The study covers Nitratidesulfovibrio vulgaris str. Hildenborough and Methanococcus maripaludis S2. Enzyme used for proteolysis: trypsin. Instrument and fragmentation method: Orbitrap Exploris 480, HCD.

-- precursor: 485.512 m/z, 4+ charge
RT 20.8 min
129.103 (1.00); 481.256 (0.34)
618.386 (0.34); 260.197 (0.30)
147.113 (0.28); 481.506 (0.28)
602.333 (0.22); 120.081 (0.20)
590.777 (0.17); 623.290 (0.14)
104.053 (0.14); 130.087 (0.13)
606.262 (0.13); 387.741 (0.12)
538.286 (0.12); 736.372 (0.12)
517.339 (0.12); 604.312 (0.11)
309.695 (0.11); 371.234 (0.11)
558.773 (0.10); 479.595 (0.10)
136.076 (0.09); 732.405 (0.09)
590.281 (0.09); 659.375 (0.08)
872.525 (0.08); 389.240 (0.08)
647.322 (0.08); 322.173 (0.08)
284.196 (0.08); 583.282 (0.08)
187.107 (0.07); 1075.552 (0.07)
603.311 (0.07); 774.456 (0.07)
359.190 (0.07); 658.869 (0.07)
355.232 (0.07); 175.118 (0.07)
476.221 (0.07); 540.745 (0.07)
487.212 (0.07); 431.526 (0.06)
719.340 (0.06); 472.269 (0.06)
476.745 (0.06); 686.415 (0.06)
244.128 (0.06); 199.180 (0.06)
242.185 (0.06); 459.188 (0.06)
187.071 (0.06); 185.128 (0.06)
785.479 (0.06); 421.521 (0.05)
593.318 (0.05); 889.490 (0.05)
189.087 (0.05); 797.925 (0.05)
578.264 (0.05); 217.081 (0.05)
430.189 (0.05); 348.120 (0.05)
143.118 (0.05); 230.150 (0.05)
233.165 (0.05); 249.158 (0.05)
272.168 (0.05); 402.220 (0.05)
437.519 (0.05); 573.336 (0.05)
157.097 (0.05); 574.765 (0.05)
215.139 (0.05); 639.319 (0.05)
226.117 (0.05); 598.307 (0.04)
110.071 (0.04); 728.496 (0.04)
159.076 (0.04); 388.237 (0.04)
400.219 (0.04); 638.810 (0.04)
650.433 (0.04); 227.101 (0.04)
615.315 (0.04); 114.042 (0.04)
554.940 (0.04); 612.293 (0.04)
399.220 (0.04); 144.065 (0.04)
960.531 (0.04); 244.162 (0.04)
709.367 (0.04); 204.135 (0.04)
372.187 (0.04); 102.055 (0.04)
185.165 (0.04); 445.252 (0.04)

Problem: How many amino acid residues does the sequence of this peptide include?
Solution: A total of 17 residues.

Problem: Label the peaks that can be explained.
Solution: {"147.113": "y1", "260.197": "y2", "389.240": "y3", "517.339": "y4", "618.386": "y5", "309.695": "y5++", "387.741": "y7++", "889.490": "y8", "445.252": "y8++", "960.531": "y9", "1075.552": "y10", "538.286": "y10++", "359.190": "y10+++", "602.333": "y11++", "658.869": "y12++", "732.405": "y13++", "797.925": "y14++", "604.312": "y16+++", "244.128": "b2", "476.221": "b4", "623.290": "b5", "736.372": "b6", "583.282": "b10++", "598.307": "b16+++", "129.103": "y1-H2O", "130.087": "y1-NH3", "242.185": "y2-H2O", "371.234": "y3-H2O", "593.318": "y11-H2O++", "226.117": "b2-H2O", "227.101": "b2-NH3", "459.188": "b4-NH3", "606.262": "b5-NH3", "719.340": "b6-NH3", "574.765": "b10-NH3++", "481.256": "p-NH3++++", "157.097": "GV internal", "159.076": "DA-CO internal", "187.071": "DA internal", "189.087": "DT-CO internal", "217.081": "DT internal", "230.150": "TK internal", "348.120": "DTM internal", "102.055": "imm. E", "104.053": "imm. M", "120.081": "imm. F", "481.506": "p-NH3++++ isotope", "659.375": "y12++ isotope"}

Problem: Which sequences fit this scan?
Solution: KDTMFIKDADGVTKEIK
Certainty: firm, 99%

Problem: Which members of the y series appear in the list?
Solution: y1, y2, y3, y4, y5, y7, y8, y9, y10, y11, y12, y13, y14 and y16.

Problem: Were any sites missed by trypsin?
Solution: Yes, 3: after K1, K7 and K14.